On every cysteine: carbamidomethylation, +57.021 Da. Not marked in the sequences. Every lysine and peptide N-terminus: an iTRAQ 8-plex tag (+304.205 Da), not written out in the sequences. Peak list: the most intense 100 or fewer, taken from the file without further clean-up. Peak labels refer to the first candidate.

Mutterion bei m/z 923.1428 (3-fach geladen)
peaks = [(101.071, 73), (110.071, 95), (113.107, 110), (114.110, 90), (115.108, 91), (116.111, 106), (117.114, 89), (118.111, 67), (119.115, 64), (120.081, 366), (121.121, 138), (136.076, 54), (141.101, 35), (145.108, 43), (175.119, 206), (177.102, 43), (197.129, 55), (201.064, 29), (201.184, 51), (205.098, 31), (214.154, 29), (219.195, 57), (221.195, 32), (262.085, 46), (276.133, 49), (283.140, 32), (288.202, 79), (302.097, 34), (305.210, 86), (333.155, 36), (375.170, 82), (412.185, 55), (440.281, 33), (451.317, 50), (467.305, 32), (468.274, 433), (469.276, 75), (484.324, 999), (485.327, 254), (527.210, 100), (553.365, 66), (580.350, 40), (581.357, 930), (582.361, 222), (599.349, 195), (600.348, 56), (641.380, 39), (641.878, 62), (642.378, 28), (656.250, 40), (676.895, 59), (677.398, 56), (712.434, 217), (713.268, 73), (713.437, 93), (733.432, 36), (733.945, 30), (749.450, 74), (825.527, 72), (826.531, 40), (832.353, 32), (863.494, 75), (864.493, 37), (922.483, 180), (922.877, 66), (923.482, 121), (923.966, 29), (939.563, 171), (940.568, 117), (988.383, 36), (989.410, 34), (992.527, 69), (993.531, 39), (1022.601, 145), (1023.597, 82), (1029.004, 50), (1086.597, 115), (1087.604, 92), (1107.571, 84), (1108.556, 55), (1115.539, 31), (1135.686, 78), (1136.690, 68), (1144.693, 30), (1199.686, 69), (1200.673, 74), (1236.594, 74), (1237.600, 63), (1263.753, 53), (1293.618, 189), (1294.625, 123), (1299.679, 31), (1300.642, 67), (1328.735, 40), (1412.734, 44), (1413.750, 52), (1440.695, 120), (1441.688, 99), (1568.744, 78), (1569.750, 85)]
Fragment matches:
* 175.12 = y1
* 288.20 = y2
* 484.32 = y4
* 599.35 = y5
* 712.43 = y6
* 825.53 = y7
* 939.56 = y8
* 1086.60 = y9
* 1199.69 = y10
* 468.27 = b1
* 581.36 = b2
* 749.45 = b4
* 863.49 = b5
* 992.53 = b6
* 1107.57 = b7
* 1236.59 = b8
* 1293.62 = b9
* 1440.70 = b10
* 1568.74 = b11
* 467.31 = y4-NH3
* 1022.60 = y9-CH4SO
* 1135.69 = y10-CH4SO
* 440.28 = a1
* 553.37 = a2
* 177.10 = int. GF-CO
* 197.13 = int. PV
* 205.10 = int. GF
* 262.09 = int. M(ox)N
* 276.13 = int. FQ
* 283.14 = int. PAN
* 302.10 = int. DEG
* 333.16 = int. GFQ
* 375.17 = int. IM(ox)N
* 412.19 = int. PANE
* 527.21 = int. PANED
* 656.25 = int. PANEDE
* 101.07 = imm. Q
* 136.08 = imm. Y
* 305.21 = whole tag
* 113.11 = reporter
* 114.11 = reporter
* 115.11 = reporter
* 116.11 = reporter
* 117.11 = reporter
* 118.11 = reporter
* 119.12 = reporter
* 121.12 = reporter
* 469.28 = b1 iso1
* 485.33 = y4 iso1
* 582.36 = b2 iso1
* 600.35 = y5 iso1
* 713.44 = y6 iso1
* 826.53 = y7 iso1
* 864.49 = b5 iso1
* 940.57 = y8 iso1
* 993.53 = b6 iso1
* 1023.60 = y9-CH4SO iso1
* 1087.60 = y9 iso1
* 1136.69 = y10-CH4SO iso1
* 1237.60 = b8 iso1
* 1294.63 = b9 iso1
* 1441.69 = b10 iso1
* 1569.75 = b11 iso1
Top candidate: YIPANEDEGFQIM(ox)NLLDPVLR
Confidence in the match: 99%
PTMs: oxidation on M13
Elemental formula: C117[13C]7H195N30[15N]O38S
Calculated monoisotopic mass: 2766.4205 Da
Precursor mass error: -5.0 ppm
Cleavages seen: 18 of 20
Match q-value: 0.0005
From protein: Beta-adaptin appendage C-terminal subdomain domain-containing protein (AP4beta, B7G374)
Residues: 252-272
Measured neutral mass: 2766.407 Da
Order taken from the database: P3-A4, P18-V19

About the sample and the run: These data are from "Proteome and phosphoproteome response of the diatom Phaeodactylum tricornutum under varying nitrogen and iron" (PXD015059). This sample is of Phaeodactylum tricornutum origin. Recorded for this sample: material: cells. Proteolysis: trypsin. Instrument used: LTQ Orbitrap Velos.